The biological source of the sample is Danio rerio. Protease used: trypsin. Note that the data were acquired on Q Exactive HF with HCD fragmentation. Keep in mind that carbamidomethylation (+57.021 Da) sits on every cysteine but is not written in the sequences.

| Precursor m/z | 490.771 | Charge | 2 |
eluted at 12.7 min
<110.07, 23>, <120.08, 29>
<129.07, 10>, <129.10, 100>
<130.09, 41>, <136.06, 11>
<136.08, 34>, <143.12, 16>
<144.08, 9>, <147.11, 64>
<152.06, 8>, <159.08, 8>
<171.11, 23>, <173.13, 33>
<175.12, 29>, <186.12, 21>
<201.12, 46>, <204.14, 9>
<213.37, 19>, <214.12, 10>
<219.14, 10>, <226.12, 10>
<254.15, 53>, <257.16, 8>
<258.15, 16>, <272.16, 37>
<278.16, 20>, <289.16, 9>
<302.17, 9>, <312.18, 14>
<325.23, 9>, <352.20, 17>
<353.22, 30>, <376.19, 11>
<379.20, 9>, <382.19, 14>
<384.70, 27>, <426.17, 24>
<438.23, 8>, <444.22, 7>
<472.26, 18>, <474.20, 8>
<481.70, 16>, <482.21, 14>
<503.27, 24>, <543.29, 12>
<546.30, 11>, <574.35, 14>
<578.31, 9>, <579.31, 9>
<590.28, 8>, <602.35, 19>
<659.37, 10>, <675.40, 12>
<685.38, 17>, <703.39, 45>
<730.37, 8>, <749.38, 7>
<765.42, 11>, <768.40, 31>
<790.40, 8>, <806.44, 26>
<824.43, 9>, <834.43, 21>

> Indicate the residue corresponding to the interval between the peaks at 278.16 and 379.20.
The gap comes to 101.04. The residue that fits is threonine (T), residue mass 101.05.

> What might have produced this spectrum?
RFAQVTMK
ID confidence: firm, 98%

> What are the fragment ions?
m/z 120.08: imm(F)
m/z 129.10: y1-H2O
m/z 130.09: y1-NH3
m/z 147.11: y1
m/z 278.16: y2
m/z 352.20: b6++
m/z 379.20: y3
m/z 503.27: b4
m/z 574.35: a5
m/z 602.35: b5
m/z 685.38: b6-H2O
m/z 703.39: b6
m/z 806.44: y7-H2O
m/z 824.43: y7
m/z 834.43: b7

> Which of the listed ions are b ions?
b4, b5, b6 and b7.

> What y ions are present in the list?
y1, y2, y3 and y7.

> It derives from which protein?
unspecific monooxygenase (cyp3a65, A0A8M1N818), residues 452 to 459.